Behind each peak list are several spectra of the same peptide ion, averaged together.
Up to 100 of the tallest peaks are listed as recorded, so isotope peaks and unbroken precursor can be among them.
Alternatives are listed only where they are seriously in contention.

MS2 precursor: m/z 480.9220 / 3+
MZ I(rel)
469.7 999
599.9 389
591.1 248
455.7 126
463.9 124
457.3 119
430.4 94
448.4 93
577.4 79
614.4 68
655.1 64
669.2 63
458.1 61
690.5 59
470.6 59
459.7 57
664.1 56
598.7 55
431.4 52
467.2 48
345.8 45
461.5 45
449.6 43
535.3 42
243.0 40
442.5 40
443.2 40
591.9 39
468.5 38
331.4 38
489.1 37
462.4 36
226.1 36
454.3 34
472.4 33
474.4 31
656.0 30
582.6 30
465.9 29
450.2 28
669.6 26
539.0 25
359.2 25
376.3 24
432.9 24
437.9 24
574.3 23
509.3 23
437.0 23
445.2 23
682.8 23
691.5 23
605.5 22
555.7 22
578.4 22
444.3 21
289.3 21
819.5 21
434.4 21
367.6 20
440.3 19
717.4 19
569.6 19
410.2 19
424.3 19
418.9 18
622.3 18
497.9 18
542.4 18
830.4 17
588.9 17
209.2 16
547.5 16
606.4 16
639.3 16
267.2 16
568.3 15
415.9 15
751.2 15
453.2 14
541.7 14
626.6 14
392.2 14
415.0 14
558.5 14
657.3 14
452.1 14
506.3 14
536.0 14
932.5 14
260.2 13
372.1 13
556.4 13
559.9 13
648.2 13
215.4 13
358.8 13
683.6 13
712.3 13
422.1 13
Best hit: NQEHLELM(+15.99)VALK
How sure: 0.99
Next best: none in contention
Mods: oxidation on M8; Monoisotopic mass: 1439.7443 Da; Cleavages seen: 8 of 11; Species: Schizosaccharomyces pombe
Peak annotations: 331.4 is y3 | 345.8 is y6²⁺ | 430.4 is y4 | 509.3 is b4 | 577.4 is y5 | 578.4 is y5 isotope | 591.1 is y10-H2O²⁺ or b10²⁺ | 599.9 is y10²⁺ | 664.1 is y11²⁺ | 690.5 is y6 | 691.5 is y6 isotope | 819.5 is y7

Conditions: Organism of origin: Schizosaccharomyces pombe. Ion dissociation was performed by CID. Fragment tolerance: 0.5 m/z.